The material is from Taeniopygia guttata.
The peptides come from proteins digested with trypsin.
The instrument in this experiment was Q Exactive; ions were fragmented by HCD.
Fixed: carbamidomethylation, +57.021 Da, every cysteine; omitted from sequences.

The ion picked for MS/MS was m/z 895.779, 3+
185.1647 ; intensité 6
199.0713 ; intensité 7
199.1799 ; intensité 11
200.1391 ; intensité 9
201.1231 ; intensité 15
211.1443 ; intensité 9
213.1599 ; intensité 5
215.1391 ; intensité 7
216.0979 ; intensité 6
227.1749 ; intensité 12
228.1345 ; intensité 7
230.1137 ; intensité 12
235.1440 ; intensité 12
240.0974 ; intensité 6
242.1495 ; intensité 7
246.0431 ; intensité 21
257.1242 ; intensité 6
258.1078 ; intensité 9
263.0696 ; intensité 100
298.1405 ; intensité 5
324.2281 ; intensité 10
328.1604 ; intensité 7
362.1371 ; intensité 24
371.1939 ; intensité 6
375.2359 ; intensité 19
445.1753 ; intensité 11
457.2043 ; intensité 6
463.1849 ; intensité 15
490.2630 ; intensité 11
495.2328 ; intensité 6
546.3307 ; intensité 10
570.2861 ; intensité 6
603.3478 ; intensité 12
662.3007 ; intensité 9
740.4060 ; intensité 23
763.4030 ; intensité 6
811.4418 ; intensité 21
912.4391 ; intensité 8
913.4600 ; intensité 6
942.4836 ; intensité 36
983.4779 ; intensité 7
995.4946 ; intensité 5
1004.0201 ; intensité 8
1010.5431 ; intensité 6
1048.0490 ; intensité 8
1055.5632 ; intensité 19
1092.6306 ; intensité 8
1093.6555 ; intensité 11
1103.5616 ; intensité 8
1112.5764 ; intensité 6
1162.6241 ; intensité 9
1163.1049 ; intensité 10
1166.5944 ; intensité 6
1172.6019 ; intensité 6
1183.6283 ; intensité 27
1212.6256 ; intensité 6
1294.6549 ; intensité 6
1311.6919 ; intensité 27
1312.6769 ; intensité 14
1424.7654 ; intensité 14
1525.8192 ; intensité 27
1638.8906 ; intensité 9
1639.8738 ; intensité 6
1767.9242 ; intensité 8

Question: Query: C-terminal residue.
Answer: It is arginine (R).

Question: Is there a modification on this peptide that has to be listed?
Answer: Affirmative: oxidation on M2.

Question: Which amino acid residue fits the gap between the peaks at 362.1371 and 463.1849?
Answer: Here the gap is 101.0478, a match for threonine (T) with its residue mass of 101.0477.

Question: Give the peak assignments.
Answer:
b2+	263.0696
y8+	942.4836
y10+	1183.6283
y13+	1525.8192
y11+	1311.6919
b3+	362.1371
y6+	740.4060
y7+	811.4418
y3+	375.2359
y9+	1055.5632
b4+	463.1849
int VT	201.1231
y12+	1424.7654
y5+	603.3478
int TQ	230.1137
b4-H2O+	445.1753
y4+	490.2630
y20++	1162.6241
y14+	1638.8906
int QE	258.1078
y18++	1048.0490
y19-NH3++	1103.5616
y15+	1767.9242
y17-NH3++	1004.0201
int LQ	242.1495
int IT	215.1391
int QAQ	328.1604
b2-CH4SO+	199.0713
int QQ	257.1242
int AQQE	457.2043
y11-NH3+	1294.6549
int QE-H2O	240.0974
int QEI	371.1939
y10-NH3+	1166.5944
y13++	763.4030
b3-CH4SO+	298.1405

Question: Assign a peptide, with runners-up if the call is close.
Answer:
  DM[Oxidation]VTQAQQEITLQQIMAHLDSIR: confident, 99%

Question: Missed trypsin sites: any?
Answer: No missed cleavages.

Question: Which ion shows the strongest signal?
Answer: mz=263.0696; ion=b2+; description=the first 2 residues (DM), charge 1+